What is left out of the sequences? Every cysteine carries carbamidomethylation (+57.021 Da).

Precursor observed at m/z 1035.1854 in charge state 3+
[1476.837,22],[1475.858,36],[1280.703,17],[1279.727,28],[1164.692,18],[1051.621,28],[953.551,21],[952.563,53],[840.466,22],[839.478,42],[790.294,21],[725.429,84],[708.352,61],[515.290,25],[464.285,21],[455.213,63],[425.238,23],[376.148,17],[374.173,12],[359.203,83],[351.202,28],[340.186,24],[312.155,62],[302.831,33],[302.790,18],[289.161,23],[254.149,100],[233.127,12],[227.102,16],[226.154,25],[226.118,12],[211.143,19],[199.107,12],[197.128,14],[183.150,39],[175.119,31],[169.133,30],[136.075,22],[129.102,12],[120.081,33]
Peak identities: 175.119 = y1+ +R | 359.203 = y3+ +PS | 515.290 = y5+ +GV | 725.429 = y7+ +PL | 839.478 = y8+ +N | 952.563 = y9+ +L | 1051.621 = y10+ +V | 1164.692 = y11+ +L | 1279.727 = y12+ +D | 1475.858 = y14+ +PV | 254.149 = b2+ +(+26)-IN | 351.202 = b3+ +P | 464.285 = b4+ +I | 708.352 = b6+ +ED | 226.154 = a2+ | 169.133 = PV-CO internal | 183.150 = PI-CO internal | 197.128 = PV internal | 211.143 = PI internal | 312.155 = PVD internal | 340.186 = PIE internal | 376.148 = PYD internal | 425.238 = PVDL internal | 455.213 = PIED internal | 136.075 = imm. Y
Matches:
1. (+26)-INPIEDMPYDENGNPVDLVLNPLGVPSR, 0.90
Mods: an acetaldehyde adduct on the N-terminus
Monoisotopic mass: 3102.5332 Da
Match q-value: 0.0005
Source protein: DNA-directed RNA polymerase subunit beta (rpoB, B4EYU9)
Residues: 1079-1106
Taxon: Proteus mirabilis
Stretches of unproven order: I1-N2, E5-D6, M7-N14, P15-V16, P22-L23, G24-V25, P26-S27

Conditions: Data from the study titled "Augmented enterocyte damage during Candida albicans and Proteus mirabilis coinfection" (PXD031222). The study covers Candida albicans and Proteus mirabilis HI4320. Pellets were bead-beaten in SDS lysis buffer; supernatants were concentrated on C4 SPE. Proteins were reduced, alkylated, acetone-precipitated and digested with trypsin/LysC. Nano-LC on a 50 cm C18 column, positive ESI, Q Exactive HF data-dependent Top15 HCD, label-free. Recorded for this sample: strain: HI4320; medium: KBM cell culture medium; treatment: none (unconditioned medium); time: 5 h. Enzyme used for proteolysis: trypsin. MS/MS acquired on Q Exactive HF.